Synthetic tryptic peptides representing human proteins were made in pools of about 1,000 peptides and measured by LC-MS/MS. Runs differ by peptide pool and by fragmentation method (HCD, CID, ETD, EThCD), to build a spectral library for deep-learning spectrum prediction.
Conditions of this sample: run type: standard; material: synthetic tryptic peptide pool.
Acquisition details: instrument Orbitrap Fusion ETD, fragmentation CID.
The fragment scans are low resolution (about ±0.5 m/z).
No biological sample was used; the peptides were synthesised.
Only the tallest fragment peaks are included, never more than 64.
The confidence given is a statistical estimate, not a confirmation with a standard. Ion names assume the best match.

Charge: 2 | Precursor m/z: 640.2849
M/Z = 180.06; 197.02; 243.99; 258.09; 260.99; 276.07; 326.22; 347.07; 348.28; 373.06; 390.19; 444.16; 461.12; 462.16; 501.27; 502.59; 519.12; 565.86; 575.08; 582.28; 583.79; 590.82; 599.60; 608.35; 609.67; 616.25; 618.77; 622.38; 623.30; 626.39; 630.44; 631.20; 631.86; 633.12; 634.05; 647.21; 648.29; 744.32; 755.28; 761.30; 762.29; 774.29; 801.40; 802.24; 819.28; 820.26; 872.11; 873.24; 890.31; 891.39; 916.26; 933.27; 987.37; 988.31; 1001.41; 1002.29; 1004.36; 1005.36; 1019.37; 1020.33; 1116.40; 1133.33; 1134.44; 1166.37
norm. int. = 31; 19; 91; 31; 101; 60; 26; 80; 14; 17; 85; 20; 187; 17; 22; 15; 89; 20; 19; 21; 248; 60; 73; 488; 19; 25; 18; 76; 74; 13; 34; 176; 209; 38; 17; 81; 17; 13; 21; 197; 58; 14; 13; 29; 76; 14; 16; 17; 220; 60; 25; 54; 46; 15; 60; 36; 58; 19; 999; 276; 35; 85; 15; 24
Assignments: y8 1019.37 | y8 iso1 1020.33 | y9++ 583.79 | y7 890.31 | y6 761.30 | y4 461.12 | precursor-H2O++ 631.20 | b2 260.99 | b2-NH3 243.99 | b4 519.12 | b9 1133.33 | b3 390.19 | y5 647.21 | y3 347.07 | b6 819.28 | y7 iso1 891.39 | y8-H2O 1001.41 | y2 276.07 | b8 1004.36 | y6 iso1 762.29 | b7 933.27 | b8-NH3 987.37 | b5 633.12 | b9-NH3 1116.40 | y2-H2O 258.09 | b6-NH3 802.24 | b5-NH3 616.25 | b7-NH3 916.26 | y9 1166.37 | b8 iso1 1005.36 | b5 iso1 634.05 | y4 iso1 462.16 | y5 iso1 648.29 | b8-NH3 iso1 988.31 | b9 iso1 1134.44 | b6 iso1 820.26
Matches:
1. LM(+15.99)EENWNAEK, probability 0.99
Explained intensity: 72%
Neutral mass: 1278.555 Da
Order taken from the database: none